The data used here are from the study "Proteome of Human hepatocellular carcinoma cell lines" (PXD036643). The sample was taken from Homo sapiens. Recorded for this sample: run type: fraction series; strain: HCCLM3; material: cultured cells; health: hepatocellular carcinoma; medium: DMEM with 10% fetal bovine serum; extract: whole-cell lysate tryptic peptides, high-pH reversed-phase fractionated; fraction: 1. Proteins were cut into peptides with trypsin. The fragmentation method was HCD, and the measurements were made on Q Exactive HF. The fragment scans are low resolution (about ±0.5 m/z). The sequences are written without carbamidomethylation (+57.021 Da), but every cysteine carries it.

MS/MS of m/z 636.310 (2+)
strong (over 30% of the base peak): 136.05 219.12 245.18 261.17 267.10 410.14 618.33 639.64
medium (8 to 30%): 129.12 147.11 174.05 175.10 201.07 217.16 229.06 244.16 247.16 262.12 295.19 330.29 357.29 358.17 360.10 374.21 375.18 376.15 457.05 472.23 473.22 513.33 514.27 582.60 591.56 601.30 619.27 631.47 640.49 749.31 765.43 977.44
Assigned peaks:
ion	m/z
y1 +K	147.11
y2 +N	261.17
y3 +I	374.21
y5 +PF	618.33
y6 +M	749.31
y8 +DL	977.44
b2 +YM	295.19
b3 +D	410.14
y1-H2O	129.12
y2-NH3	244.16
y3-NH3	357.29
y5-NH3	601.30
a2	267.10
y5 M+1	619.27
Candidate: YMDLMPFINK
Conf.: 99%
Mods: none; Formula: C59H90N12O15S2; Calculated mass: 1270.6090 Da; Explained intensity: 38%; Cleavages seen: 7 of 9; Species: Homo sapiens; Neutral mass: 1270.605 Da